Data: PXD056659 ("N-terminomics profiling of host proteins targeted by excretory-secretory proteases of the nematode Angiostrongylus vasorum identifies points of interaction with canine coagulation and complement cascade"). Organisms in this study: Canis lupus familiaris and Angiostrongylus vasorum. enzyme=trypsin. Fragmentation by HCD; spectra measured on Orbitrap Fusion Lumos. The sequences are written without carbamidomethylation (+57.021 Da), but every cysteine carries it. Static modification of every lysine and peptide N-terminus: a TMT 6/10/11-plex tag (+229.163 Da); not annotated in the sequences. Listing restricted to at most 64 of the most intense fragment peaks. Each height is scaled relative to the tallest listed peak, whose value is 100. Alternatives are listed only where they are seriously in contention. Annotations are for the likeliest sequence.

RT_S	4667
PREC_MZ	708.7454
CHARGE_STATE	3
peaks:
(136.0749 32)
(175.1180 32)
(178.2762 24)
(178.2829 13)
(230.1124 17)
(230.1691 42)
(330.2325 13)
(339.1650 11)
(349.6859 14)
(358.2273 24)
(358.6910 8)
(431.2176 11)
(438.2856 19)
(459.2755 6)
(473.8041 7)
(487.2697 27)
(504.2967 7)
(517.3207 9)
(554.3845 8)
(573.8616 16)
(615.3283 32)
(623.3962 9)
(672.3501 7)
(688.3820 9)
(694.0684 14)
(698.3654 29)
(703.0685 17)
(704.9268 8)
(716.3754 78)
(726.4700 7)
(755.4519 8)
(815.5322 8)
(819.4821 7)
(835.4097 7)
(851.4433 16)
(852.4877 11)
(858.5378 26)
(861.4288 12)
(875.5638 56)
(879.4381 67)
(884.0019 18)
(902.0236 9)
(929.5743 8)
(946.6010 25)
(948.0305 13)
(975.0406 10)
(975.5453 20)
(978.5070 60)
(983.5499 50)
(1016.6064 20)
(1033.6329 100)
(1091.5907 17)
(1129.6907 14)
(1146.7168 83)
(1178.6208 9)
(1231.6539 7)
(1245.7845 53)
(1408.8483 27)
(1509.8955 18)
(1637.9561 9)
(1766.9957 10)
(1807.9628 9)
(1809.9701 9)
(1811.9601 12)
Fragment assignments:
| m/z | ion |
|---|---|
| 175.1180 | y1 +R |
| 875.5638 | y5 |
| 438.2856 | y5 2+ |
| 946.6010 | y6 +A |
| 473.8041 | y6 2+ |
| 1033.6329 | y7 +S |
| 517.3207 | y7 2+ |
| 1146.7168 | y8 +I |
| 573.8616 | y8 2+ |
| 1245.7845 | y9 +V |
| 623.3962 | y9 2+ |
| 1408.8483 | y10 +Y |
| 704.9268 | y10 2+ |
| 1509.8955 | y11 +T |
| 755.4519 | y11 2+ |
| 1637.9561 | y12 +Q |
| 819.4821 | y12 2+ |
| 1766.9957 | y13 +E |
| 884.0019 | y13 2+ |
| 358.2273 | b1 +Q |
| 487.2697 | b2 +E |
| 615.3283 | b3 +Q |
| 716.3754 | b4 +T |
| 879.4381 | b5 +Y |
| 978.5070 | b6 +V |
| 1091.5907 | b7 +I |
| 1178.6208 | b8 +S |
| 852.4877 | b11 2+ +APK |
| 902.0236 | b12 2+ +V |
| 858.5378 | y5-NH3 |
| 929.5743 | y6-NH3 |
| 1016.6064 | y7-NH3 |
| 1129.6907 | y8-NH3 |
| 698.3654 | b4-H2O |
| 861.4288 | b5-H2O |
| 1231.6539 | b9-H2O |
| 330.2325 | a1 |
| 459.2755 | a2 |
| 688.3820 | a4 |
| 851.4433 | a5 |
| 703.0685 | parent-NH3 3+ |
| 230.1124 | QT internal |
| 554.3845 | PKV internal |
| 136.0749 | Y immonium |
| 230.1691 | tag ion |
Putative peptide: QEQTYVISAPKVFR, confident
Modified residues: only the fixed ones | Formula: C92[13C]8H160N22[15N]2O26 | Precursor mass error: -0.0 ppm | Share of listed intensity explained: 82% | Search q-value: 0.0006 | Peptide ends: one end was not made by the enzyme